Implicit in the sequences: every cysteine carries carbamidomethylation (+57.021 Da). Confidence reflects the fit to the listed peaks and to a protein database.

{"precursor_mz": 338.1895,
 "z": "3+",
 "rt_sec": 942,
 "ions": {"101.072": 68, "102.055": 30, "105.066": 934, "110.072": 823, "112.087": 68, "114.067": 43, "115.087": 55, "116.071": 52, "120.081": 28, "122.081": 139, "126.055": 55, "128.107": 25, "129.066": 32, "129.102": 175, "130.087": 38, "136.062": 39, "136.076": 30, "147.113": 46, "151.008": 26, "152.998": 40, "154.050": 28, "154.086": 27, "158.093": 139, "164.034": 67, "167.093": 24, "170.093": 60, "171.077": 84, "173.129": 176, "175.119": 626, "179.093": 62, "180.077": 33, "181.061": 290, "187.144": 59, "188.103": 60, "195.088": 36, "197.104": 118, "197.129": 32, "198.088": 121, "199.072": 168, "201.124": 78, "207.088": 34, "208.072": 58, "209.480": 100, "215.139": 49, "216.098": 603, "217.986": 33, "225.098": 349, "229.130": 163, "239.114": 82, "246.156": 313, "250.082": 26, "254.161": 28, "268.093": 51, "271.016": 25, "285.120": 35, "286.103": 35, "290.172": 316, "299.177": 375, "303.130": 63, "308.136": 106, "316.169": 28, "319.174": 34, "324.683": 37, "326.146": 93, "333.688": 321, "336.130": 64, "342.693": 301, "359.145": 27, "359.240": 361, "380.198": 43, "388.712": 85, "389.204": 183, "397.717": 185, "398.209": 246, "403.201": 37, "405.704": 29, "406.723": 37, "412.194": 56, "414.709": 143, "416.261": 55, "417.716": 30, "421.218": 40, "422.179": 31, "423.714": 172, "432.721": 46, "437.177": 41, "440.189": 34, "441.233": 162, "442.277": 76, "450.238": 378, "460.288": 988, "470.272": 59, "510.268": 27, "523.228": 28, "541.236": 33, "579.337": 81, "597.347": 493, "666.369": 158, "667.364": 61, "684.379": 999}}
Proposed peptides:
  ISQSHTIAR	firm
Chemical formula: C42H73N15O14 | Error: +0.5 ppm | Intensity explained: 67% | Backbone bonds with an ion: 8 of 8 | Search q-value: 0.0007 | Observed mass: 1011.547 Da | Order not fixed by the main ion series: none
Peak identities:
101.072: immonium Q
110.072: immonium H
112.087: immonium R-NH3
158.093: y1-NH3+
173.129: a2+
175.119: y1+
187.144: internal TI-CO
188.103: internal SQ-CO
197.104: internal SH-CO
197.129: internal TI-H2O
198.088: internal SQ-H2O
201.124: b2+
207.088: internal SH-H2O
215.139: internal TI
216.098: internal SQ
225.098: internal SH
229.130: y2-NH3+
239.114: internal HT
246.156: y2+
285.120: internal SQS-H2O
290.172: y5-H2O++
299.177: y5++
303.130: internal SQS
308.136: internal SHT-H2O
326.146: internal SHT
333.688: y6-H2O++
342.693: y6++
359.240: y3+
397.717: y7-H2O++
406.723: y7++
440.189: internal SQSH
441.233: y8-H2O++
442.277: y4-H2O+
450.238: y8++
460.288: y4+
579.337: y5-H2O+
597.347: y5+
666.369: y6-H2O+
684.379: y6+

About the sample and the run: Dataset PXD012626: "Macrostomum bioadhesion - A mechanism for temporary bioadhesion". Organism: Macrostomum lignano. Sample details: strain: DV1. The digesting enzyme was trypsin. The measurements used Q Exactive as the mass spectrometer and HCD for fragmentation.